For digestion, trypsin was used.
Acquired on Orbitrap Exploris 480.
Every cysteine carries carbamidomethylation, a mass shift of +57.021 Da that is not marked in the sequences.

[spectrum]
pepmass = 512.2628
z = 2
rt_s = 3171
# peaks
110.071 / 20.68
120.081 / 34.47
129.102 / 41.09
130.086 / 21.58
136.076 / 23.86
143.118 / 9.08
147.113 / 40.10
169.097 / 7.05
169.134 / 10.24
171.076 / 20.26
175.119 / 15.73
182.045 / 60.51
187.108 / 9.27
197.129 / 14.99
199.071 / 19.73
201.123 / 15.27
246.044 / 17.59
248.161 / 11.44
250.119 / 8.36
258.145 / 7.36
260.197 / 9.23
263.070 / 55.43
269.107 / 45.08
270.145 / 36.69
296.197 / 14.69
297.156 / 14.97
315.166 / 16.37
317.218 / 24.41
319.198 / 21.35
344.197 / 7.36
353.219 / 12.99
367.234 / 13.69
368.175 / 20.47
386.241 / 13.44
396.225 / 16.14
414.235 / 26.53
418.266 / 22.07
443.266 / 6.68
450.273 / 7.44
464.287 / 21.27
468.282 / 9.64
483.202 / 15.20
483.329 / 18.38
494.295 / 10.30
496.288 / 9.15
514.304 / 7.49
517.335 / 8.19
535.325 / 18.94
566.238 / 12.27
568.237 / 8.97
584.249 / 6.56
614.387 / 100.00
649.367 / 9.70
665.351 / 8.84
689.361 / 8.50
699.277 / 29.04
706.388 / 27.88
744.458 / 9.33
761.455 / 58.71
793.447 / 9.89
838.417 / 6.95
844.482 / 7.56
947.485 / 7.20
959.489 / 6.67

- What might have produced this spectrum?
  DM[Oxidation]FPVVATK 0.99

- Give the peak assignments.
  y1 147.11 | y2 248.16 | y3 319.20 | y4 418.27 | y5 517.34 | y6 614.39 | y7 761.46 | b2 263.07 | y1-H2O 129.10 | y1-NH3 130.09 | y4-NH3²⁺ 201.12 | b2-CH4SO 199.07 | int PVV 296.20 | int FPV 344.20 | int PVVA 367.23 | int FPVV 443.27 | int PVVAT 468.28 | imm F 120.08

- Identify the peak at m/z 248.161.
  mz=248.161; ion=y2; description=the last 2 residues (TK), charge 1+

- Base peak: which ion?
  What appears at m/z 614.387 is y6, namely the last 6 residues (PVVATK), charge 1+.

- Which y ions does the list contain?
  y1, y2, y3, y4, y5, y6 and y7.